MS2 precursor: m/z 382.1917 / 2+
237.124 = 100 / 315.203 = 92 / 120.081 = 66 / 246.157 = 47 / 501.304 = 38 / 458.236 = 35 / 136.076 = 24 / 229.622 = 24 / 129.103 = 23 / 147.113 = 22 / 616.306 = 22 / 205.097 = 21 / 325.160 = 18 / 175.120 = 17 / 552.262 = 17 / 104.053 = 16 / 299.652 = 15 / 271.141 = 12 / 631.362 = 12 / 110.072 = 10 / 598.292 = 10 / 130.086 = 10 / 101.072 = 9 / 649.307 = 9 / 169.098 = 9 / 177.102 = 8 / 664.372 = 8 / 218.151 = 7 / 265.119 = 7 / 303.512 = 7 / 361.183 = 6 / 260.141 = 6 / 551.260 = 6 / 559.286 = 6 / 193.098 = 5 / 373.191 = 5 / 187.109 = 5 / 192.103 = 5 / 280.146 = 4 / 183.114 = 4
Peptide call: FGTPDAR
Match probability: 99%
Mods: none; Formula: C33H50N10O11; Calculated mass: 762.3661 Da; Precursor mass error: +3.7 ppm; Explained intensity: 38%; Bond coverage: 6 of 6; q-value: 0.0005; Source protein: Gfo/Idh/MocA family oxidoreductase (KB449_19410, A0ABT6TJY5); Protein positions: 49-55; Observed mass: 762.369 Da; Order not fixed by the main ion series: none
Annotated peaks:
  120.081 Imm-F
  175.120 y1
  177.102 a2
  205.097 b2
  229.622 y4^2
  246.157 y2
  271.141 y5-H2O^2
  280.146 y5^2
  299.652 y6-H2O^2
  361.183 y3
  458.236 y4
  559.286 y5
  598.292 y6-H2O
  616.306 y6

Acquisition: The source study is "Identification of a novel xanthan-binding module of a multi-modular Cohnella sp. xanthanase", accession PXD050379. The sample was obtained from Cohnella sp. Conditions of this sample: strain: 56 VKM B-36720; genome: JAZDQE000000000; material: culture supernatant (secretome); extract: in-gel tryptic digest. Enzyme: trypsin. Instrument used: Q Exactive HF. Fragmentation used: HCD.